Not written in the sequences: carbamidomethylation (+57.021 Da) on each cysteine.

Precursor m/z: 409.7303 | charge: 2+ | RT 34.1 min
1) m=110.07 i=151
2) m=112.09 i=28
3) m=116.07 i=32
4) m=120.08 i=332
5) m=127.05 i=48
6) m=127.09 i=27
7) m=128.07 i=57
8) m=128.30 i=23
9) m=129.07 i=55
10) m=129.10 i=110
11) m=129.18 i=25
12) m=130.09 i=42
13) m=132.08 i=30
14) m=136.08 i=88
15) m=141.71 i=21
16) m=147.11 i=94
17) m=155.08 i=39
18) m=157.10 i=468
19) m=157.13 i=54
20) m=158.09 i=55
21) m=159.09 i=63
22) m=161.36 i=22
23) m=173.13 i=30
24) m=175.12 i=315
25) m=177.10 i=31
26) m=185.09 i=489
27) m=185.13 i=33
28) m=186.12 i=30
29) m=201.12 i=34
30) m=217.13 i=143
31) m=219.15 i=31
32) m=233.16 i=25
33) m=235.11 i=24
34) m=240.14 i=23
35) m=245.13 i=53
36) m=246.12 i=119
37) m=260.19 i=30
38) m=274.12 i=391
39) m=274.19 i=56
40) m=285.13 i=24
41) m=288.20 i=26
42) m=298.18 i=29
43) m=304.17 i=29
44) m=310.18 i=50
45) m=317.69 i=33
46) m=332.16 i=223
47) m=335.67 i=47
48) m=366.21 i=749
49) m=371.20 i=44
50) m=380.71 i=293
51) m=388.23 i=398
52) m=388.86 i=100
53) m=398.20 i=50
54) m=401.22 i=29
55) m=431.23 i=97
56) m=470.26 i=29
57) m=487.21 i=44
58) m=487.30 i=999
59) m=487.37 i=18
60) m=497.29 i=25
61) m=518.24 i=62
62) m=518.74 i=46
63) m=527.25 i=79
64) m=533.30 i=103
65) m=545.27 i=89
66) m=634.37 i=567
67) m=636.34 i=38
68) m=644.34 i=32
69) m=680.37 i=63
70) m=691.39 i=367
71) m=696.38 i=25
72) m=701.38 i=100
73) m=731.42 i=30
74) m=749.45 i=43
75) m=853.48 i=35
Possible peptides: unassigned

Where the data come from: The sample originates from Mus musculus. Conditions of this sample: material: primary myoblasts; genotype: floxed control (Tnf flox); time: 2 days differentiation; extract: nuclear protein fraction. The peptides come from proteins digested with trypsin. Acquired on Orbitrap Exploris 480 with HCD.